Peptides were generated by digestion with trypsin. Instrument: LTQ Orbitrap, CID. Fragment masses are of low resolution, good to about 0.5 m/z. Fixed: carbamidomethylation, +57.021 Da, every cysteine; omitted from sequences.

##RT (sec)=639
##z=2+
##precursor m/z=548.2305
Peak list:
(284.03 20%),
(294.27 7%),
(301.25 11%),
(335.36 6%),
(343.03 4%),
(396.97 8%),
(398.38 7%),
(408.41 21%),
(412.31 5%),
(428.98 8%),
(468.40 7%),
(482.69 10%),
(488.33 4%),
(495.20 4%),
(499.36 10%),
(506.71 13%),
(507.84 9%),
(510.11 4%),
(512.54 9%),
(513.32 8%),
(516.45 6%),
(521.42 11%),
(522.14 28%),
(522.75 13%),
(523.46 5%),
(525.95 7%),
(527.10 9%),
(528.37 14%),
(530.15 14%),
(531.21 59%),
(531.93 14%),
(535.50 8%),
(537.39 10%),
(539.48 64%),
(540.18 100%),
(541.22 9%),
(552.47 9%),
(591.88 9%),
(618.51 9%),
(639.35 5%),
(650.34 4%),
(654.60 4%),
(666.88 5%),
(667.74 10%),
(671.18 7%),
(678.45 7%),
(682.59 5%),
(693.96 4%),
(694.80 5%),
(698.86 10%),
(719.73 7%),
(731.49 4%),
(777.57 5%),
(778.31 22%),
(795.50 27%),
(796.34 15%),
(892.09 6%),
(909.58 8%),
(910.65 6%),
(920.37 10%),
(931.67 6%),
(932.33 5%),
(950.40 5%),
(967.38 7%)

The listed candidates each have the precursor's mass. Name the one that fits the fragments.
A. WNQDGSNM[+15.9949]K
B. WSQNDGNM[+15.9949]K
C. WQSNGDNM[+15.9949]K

A: WNQDGSNM[+15.9949]K.

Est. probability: 99%
Matched peaks: 294.27 = y2; 301.25 = b2; 398.38 = y7 2+; 408.41 = y3; 412.31 = b3-NH3; 539.48 = prec-H2O 2+; 540.18 = prec-NH3 2+; 552.47 = y5; 650.34 = y6-NH3; 777.57 = y7-H2O; 795.50 = y7; 796.34 = y7 13C; 909.58 = y8; 910.65 = y8 13C